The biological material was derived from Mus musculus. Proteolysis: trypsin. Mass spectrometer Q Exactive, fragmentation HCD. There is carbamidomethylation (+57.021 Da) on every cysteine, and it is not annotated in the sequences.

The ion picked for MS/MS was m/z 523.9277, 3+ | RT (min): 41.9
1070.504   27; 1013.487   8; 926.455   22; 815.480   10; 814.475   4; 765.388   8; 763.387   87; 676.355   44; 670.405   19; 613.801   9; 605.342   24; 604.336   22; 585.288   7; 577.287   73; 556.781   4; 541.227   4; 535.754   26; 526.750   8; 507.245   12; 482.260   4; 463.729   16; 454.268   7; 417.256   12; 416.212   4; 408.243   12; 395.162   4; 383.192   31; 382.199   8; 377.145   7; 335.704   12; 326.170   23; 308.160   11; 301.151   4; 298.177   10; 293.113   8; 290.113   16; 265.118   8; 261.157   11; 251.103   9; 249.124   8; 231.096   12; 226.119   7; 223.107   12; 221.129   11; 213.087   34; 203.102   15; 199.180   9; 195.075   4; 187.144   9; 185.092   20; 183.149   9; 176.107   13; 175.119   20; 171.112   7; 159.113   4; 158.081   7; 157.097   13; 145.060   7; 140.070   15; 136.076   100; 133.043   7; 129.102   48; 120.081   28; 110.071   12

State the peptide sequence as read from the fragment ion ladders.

For precursor m/z 523.9277 and charge 3+: neutral mass 1568.761 Da.

Take water plus a proton (19.018) as the start and read the y series from the C-terminus:
y1 175.119: +156.101 = R
y ion 417.256: +242.137 = a mass that would fit E + L/I, or K + N
y ion 577.287: +160.031 = C(+57.02)
y ion 676.355: +99.068 = V
y ion 763.387: +87.032 = S
y ion 926.455: +163.068 = Y
y ion 1013.487: +87.032 = S
y ion 1070.504: +57.017 = G
What remains between the final y ion and the whole peptide (MH+)? 499.26 = a gap (residues unknown)

Partial sequence: <gap 499.26>GSYSVC<gap 242.137>R.

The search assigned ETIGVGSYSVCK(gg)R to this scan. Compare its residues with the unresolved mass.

Gap 499.26 -> ETIGV (499.264)
Gap 242.137 -> K(gg) (242.138)
Whole peptide: calculated 1568.762 Da, measured 1568.761.

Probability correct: 99%
Peaks accounted for: 129.102 (internal GV-CO); 133.043 (Imm-C(cam)); 136.076 (Imm-Y); 145.060 (internal GS); 157.097 (internal GV); 171.112 (internal IG); 175.119 (y1); 203.102 (a2); 213.087 (b2-H2O); 223.107 (internal SY-CO); 231.096 (b2); 251.103 (internal SY); 301.151 (internal GVGS); 326.170 (b3-H2O); 382.199 (y5++); 383.192 (b4-H2O); 417.256 (y2); 463.729 (y6++); 482.260 (b5-H2O); 507.245 (y7++); 526.750 (y8-H2O++); 535.754 (y8++); 577.287 (y3); 585.288 (y9++); 613.801 (y10++); 676.355 (y4); 763.387 (y5); 926.455 (y6); 1013.487 (y7); 1070.504 (y8)